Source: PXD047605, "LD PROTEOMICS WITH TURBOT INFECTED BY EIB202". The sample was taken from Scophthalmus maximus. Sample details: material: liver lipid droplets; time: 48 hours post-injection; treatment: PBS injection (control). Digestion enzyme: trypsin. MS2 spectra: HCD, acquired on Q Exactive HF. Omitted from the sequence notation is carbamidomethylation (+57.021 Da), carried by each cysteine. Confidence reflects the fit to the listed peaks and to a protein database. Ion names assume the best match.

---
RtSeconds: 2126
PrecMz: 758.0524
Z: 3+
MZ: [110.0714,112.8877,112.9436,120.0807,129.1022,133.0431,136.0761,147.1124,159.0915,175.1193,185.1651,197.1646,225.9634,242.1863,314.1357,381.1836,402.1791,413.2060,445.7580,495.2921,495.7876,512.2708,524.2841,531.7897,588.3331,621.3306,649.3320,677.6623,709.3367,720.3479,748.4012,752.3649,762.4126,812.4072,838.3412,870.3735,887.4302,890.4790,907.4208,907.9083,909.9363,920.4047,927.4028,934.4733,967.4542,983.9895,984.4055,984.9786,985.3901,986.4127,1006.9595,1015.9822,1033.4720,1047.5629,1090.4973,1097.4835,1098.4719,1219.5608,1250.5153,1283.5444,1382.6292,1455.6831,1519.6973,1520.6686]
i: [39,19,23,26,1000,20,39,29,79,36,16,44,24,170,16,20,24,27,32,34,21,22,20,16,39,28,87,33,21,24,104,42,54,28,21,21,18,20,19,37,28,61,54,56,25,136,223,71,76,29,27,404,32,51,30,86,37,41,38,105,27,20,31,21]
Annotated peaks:
147.11,y1
381.18,y3
984.41,y10
1097.48,y11
1283.54,y12
1382.63,y13
1519.70,y14
909.94,y17^2
967.45,y18^2
1015.98,y19^2
242.19,b2
445.76,b8^2
495.29,b9^2
588.33,b10^2
129.10,y1-18
1219.56,y12-64
1455.68,y14-64
1006.96,y19-18^2
752.36,precursor-17^3
314.14,int. PDT
413.21,int. PDTV
512.27,int. PDTVV
649.33,int. PDTVVH
110.07,imm. H
159.09,imm. W
Best hit: LKPDTVVHVWIGGGSSEEM[Oxidation]SK
Assignment confidence: highly likely
Modified residues: oxidation on M19; Elemental formula: C99H158N26O33S; Monoisotopic mass: 2271.1205 Da; Mass error: +6.5 ppm; Share of listed intensity explained: 65%; Cleavages seen: 10 of 20; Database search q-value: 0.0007; Protein: Beta-hexosaminidase (HEXB, A0A8D3EFT5); Location: 417-437; Organism: Scophthalmus maximus; Neutral mass: 2271.135 Da